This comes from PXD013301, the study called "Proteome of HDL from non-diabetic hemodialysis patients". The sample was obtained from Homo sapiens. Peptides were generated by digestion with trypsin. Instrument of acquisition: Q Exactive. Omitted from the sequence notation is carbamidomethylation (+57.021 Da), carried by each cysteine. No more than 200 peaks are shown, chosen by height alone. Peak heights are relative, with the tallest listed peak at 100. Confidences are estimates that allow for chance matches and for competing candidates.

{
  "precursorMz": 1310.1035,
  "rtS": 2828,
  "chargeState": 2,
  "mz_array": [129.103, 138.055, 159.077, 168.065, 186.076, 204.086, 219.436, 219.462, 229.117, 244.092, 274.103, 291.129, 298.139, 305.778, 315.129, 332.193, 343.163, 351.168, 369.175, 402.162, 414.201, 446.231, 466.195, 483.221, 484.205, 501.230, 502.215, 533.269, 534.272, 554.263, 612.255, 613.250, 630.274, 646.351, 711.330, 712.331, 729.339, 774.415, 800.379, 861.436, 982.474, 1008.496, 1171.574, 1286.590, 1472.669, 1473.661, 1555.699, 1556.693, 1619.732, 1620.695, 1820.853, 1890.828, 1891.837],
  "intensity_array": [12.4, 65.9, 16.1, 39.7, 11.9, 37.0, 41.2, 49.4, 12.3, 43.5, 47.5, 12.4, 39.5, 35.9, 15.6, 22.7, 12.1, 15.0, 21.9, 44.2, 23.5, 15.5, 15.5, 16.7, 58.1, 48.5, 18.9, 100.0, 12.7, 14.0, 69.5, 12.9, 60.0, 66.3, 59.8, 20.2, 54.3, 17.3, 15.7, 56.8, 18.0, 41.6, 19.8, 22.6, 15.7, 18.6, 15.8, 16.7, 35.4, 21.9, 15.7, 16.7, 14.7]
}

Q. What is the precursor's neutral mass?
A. A neutral mass of 2618.192 Da follows from (m/z − 1.00728) × 2.

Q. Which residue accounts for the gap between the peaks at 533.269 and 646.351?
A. The gap equals 113.082 and corresponds to leucine or isoleucine (L/I), which has a residue mass of 113.084.

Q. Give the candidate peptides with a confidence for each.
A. EVSADQVATVM[Oxidation]WDYFSQLSNNAK (prob. 95%)

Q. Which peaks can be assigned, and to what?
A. y5 = 533.27, b6-H2O = 612.26, y6 = 646.35, b6 = 630.27, b7-H2O = 711.33, b5-H2O = 484.21, y8 = 861.44, b7 = 729.34, int SAD = 274.10, int SADQ = 402.16, int DQ = 244.09, y9 = 1008.50, b3-H2O = 298.14, y13 = 1619.73, int ADQV = 414.20, y3 = 332.19, y11 = 1286.59, b4-H2O = 369.18, b7-H2O iso1 = 712.33, y10 = 1171.57, b5 = 502.22, y12 iso1 = 1473.66, b10-H2O = 982.47, y7 = 774.42, int SA = 159.08, y12 = 1472.67, b8 = 800.38, int ADQ = 315.13, y4 = 446.23, b6-NH3 = 613.25, y5 iso1 = 534.27, y1-H2O = 129.10, b2 = 229.12, int DQV = 343.16

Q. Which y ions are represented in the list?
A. y3, y4, y5, y6, y7, y8, y9, y10, y11, y12 and y13.

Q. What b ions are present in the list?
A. b2, b5, b6, b7 and b8.

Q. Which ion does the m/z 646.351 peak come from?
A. mz=646.351; ion=y6; description=the last 6 residues (LSNNAK), charge 1+

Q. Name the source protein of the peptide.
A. Apolipoprotein A-IV (APOA4, P06727), residues 21 to 43.